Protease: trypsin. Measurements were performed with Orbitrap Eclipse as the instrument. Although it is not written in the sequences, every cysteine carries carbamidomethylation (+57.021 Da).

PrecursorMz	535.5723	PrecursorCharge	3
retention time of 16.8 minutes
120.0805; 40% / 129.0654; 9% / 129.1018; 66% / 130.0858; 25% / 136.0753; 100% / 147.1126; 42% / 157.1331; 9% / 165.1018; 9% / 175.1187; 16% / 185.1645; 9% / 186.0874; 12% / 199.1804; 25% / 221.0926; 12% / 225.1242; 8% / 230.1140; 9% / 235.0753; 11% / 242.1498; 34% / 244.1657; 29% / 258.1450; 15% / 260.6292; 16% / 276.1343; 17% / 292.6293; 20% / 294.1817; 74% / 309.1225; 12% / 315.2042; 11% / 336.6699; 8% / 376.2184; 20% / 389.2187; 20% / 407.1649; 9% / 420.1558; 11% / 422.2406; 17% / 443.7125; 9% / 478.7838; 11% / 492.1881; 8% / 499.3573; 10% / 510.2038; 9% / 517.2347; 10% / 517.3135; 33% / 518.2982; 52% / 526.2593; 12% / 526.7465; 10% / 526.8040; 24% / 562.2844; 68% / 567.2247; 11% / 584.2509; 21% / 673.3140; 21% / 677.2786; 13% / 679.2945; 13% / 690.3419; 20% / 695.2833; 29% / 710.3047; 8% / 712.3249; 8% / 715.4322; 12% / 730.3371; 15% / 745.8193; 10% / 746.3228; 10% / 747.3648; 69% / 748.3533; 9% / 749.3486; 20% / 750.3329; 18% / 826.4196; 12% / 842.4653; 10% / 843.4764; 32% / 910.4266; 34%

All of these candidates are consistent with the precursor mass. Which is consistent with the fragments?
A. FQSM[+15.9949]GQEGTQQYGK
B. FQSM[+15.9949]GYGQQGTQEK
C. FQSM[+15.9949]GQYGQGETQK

Choose C, FQSM[+15.9949]GQYGQGETQK.

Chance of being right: 0.99
Marked peaks: 120.0805 imm(F); 129.1018 y1-H2O; 130.0858 y1-NH3; 136.0753 imm(Y); 147.1126 y1; 186.0874 int(GQ); 221.0926 int(YG); 230.1140 int(TQ); 235.0753 int(SM[+15.9949]); 258.1450 y2-NH3; 276.1343 b2; 336.6699 y6-H2O^2; 376.2184 y3; 420.1558 int(QSM[+15.9949]G); 492.1881 b4-H2O; 510.2038 b4; 562.2844 y5; 567.2247 b5; 673.3140 y6-NH3; 677.2786 b6-H2O; 690.3419 y6; 695.2833 b6; 730.3371 y7-NH3; 747.3648 y7; 910.4266 y8